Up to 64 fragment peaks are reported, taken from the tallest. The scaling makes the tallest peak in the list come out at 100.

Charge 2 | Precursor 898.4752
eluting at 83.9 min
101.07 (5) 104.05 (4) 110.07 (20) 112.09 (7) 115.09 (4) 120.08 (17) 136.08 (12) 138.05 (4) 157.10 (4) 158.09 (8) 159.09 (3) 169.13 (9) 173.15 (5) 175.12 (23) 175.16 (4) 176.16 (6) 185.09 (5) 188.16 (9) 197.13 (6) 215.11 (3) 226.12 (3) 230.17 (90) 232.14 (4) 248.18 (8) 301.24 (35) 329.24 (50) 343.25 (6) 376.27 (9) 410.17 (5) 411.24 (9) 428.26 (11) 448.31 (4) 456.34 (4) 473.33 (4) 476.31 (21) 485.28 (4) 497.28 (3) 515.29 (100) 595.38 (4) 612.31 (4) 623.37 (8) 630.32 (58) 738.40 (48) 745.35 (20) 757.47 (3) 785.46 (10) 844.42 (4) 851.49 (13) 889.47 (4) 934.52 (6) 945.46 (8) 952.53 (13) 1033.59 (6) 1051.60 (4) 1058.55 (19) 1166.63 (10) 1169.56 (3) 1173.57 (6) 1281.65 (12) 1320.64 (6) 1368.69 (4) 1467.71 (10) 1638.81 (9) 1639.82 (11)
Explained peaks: 175.12 -> y1 +R; 232.14 -> y2 +G; 428.26 -> y4 +PV; 515.29 -> y5 +S; 630.32 -> y6 +D; 745.35 -> y7 +N(+0.98); 844.42 -> y8 +V; 945.46 -> y9 +T; 1058.55 -> y10 +I; 1173.57 -> y11 +D; 1320.64 -> y12 +F; 1467.71 -> y13 +F; 329.24 -> b1 +(+229.16)-V; 476.31 -> b2 +F; 623.37 -> b3 +F; 738.40 -> b4 +D; 851.49 -> b5 +I; 952.53 -> b6 +T; 1051.60 -> b7 +V; 1166.63 -> b8 +N(+0.98); 1281.65 -> b9 +D; 1368.69 -> b10 +S; 158.09 -> y1-NH3; 215.11 -> y2-NH3; 411.24 -> y4-NH3; 497.28 -> y5-H2O; 612.31 -> y6-H2O; 934.52 -> b6-H2O; 1033.59 -> b7-H2O; 301.24 -> a1; 448.31 -> a2; 595.38 -> a3; 889.47 -> prec-H2O++; 157.10 -> int. VG; 169.13 -> int. PV-CO; 185.09 -> int. SP; 197.13 -> int. PV; 410.17 -> int. FFD; 112.09 -> Imm-R-NH3; 120.08 -> Imm-F; 230.17 -> whole tag
Proposed peptides:
1. (+229.16)-VFFDITVN(+0.98)DSPVGR (near certain)
Modified residues: a TMT 6/10/11-plex tag on the N-terminus and deamidation on N8
Monoisotopic mass: 1794.9355 Da
Precursor mass error: +0.2 ppm
Intensity explained: 82%
Protein: Peptidyl-prolyl cis-trans isomerase (ppiaa, I3IW09)
Position in protein: 6-19
Protein's organism: Oreochromis niloticus
Neutral mass: 1794.936 Da
Order taken from the database: P11-V12

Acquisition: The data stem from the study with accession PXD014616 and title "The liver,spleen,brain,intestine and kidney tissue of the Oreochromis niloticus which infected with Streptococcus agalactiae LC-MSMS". Sample organism: Oreochromis niloticus niloticus. Nile tilapia were infected with a virulent Streptococcus agalactiae strain (HN016) or its attenuated passage-derived strain (YM001), alongside uninfected controls, to study how the pathogen causes acute meningitis. Host tissues were analysed by TMT-labelled quantitative proteomics with high-pH peptide fractionation. Protein cleavage by trypsin. MS2 spectra: HCD, acquired on Q Exactive.